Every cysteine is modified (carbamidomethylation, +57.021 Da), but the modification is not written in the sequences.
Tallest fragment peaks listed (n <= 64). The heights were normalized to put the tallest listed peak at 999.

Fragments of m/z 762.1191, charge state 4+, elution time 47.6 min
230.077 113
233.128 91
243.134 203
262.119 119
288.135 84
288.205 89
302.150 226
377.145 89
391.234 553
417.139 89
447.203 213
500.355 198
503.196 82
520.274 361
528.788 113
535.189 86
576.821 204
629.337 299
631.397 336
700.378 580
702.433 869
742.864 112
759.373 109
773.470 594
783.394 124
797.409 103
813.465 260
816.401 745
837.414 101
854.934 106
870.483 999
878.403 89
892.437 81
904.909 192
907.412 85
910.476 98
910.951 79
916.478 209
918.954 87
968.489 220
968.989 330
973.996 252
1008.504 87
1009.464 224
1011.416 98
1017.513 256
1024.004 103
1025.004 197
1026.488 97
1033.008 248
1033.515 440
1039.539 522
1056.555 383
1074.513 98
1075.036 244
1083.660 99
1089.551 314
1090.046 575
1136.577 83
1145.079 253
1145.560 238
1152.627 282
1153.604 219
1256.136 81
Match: GTFNDGFQIEVQGHTDELWGLATHPFK isolated at M+1, 90%
Explained intensity: 53% | Cleavages seen: 12 of 26 | Source protein: Echinoderm microtubule-associated protein-like 4 (EML4, Q9HC35) | Taxon: Homo sapiens | Residues the ladder does not order: G1-D5, G6-Q8, G13-L18, T23-H24, P25-K27
Marked peaks:
230.077 113 internal-ND
233.128 91 ?
243.134 203 internal-IE
262.119 119 internal-FN
288.135 84 b3-H2O
288.205 89 ?
302.150 226 ?
377.145 89 internal-FND
391.234 553 y3
417.139 89 ?
447.203 213 ?
500.355 198 ?
503.196 82 ?
520.274 361 y9-NH3²⁺
528.788 113 y9²⁺
535.189 86 ?
576.821 204 y10-NH3²⁺
629.337 299 y5
631.397 336 ?
700.378 580 y6
702.433 869 ?
742.864 112 ?
759.373 109 ?
773.470 594 ?
783.394 124 ?
797.409 103 ?
813.465 260 y7
816.401 745 ?
837.414 101 y22³⁺
854.934 106 y15²⁺
870.483 999 y8
878.403 89 ?
892.437 81 ?
904.909 192 ?
907.412 85 ?
910.476 98 ?
910.951 79 ?
916.478 209 ?
918.954 87 y16²⁺
968.489 220 y17²⁺
968.989 330 y17²⁺ isotope
973.996 252 ?
1008.504 87 ?
1009.464 224 ?
1011.416 98 ?
1017.513 256 ?
1024.004 103 y18-H2O²⁺
1025.004 197 ?
1026.488 97 ?
1033.008 248 y18²⁺
1033.515 440 y18²⁺ isotope
1039.539 522 y9-NH3
1056.555 383 y9
1074.513 98 ?
1075.036 244 ?
1083.660 99 ?
1089.551 314 y19²⁺
1090.046 575 y19²⁺ isotope
1136.577 83 ?
1145.079 253 y20-NH3²⁺
1145.560 238 ?
1152.627 282 y10-NH3
1153.604 219 ?
1256.136 81 ?
Likely also present: ATRPEELLELLGGSHDLDSNQAAMVLIR (4+, m/z 762.90): y2 288.205, y4 500.355, y5 631.397, y6 702.433, y7 773.470

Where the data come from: Material from Homo sapiens was analysed. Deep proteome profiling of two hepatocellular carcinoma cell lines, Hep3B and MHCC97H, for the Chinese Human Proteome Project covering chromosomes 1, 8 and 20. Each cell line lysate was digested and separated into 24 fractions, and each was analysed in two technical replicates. Conditions of this sample: run type: fraction series; strain: Hep3B; material: cells; health: hepatocellular carcinoma; method: Q Exactive, data-dependent LC-MS/MS; fraction: fraction 13. Fragmentation = HCD.